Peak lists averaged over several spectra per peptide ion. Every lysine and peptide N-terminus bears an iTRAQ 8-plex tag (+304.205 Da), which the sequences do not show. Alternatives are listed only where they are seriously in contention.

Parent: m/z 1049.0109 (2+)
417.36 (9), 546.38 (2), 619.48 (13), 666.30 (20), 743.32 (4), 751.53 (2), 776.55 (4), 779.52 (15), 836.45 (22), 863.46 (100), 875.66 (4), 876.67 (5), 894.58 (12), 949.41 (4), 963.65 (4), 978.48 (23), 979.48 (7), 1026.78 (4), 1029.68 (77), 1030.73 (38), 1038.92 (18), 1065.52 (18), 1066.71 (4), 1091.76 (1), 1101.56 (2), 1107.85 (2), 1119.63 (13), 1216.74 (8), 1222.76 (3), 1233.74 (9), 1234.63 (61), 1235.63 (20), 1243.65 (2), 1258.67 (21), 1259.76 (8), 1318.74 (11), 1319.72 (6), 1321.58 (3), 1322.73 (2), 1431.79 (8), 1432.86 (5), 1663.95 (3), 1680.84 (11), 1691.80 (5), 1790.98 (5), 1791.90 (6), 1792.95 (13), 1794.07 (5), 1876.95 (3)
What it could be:
- TMEINPEN(+0.98)SIMDELR (0.99)
Mods: deamidation on N8 | Cleavages seen: 7 of 14 | Residues whose order the peaks leave open: M2-E3, N5-E7, I10-D12, E13-R15
Matched peaks: y3 417.36; b3 666.30; a4 751.53; y6 776.55; b4 779.52; y7 863.46; b5-H2O 875.66; b5-NH3 876.67; y8 978.48; y8 isotope 979.48; b7-H2O 1101.56; b7 1119.63; b8-H2O 1216.74; b8 1234.63; b8 isotope 1235.63; y11 1318.74; y11 isotope 1319.72; b9 1321.58; b9 isotope 1322.73; y12 1431.79; y12 isotope 1432.86; b12-NH3 1663.95; b12 1680.84; y14 1691.80; b13-NH3 1792.95; b13-NH3 isotope 1794.07

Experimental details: The sample was prepared from Arabidopsis thaliana. Fragmentation | CID. The fragment scans are low resolution (about ±0.5 m/z).